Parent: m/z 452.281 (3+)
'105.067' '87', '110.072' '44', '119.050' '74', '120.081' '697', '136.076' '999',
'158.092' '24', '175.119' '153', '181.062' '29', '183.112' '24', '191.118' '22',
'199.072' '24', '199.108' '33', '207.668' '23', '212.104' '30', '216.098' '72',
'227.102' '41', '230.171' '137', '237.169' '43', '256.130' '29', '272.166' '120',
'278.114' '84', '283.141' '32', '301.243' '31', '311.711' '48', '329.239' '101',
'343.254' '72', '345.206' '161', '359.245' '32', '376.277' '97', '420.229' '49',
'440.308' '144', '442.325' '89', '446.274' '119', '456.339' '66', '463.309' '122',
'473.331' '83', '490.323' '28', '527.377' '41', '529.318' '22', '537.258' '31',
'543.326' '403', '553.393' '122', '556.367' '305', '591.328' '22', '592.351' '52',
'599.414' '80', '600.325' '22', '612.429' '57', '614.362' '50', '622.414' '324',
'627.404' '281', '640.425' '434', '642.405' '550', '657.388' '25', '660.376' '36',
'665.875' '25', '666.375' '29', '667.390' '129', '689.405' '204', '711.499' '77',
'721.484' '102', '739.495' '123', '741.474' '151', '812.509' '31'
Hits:
- [+229.1629]-LIADVAPSAIR | 0.99
Modified residues: a TMT 6/10/11-plex tag on the N-terminus
Monoisotopic mass: 1353.8183 Da
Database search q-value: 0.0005
Source protein: Flap endonuclease 1 (Fen1, Q5XIP6)
Taxon: Rattus norvegicus
Annotation: b4 642.405; y5 543.326; y1 175.119; b5 741.474; tag ion 230.171; y5(2+) 272.166; y4 446.274; b1 343.254; b2 456.339; y6 614.362; b3 527.377; y3 359.245; b6 812.509; int(APS) 256.130; y1-NH3 158.092

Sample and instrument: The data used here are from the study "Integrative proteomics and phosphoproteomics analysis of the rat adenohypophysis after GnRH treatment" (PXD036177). Organism(s): Rattus norvegicus. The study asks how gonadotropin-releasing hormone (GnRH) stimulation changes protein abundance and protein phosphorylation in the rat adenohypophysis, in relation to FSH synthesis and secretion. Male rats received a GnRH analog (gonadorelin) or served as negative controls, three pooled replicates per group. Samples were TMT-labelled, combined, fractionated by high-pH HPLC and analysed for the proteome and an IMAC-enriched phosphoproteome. The sample: material: adenohypophysis; multiplexed conditions: negative control and GnRH (gonadorelin) treated. Proteolytic enzyme: trypsin. Instrument used: Q Exactive HF. Fragmentation used: HCD.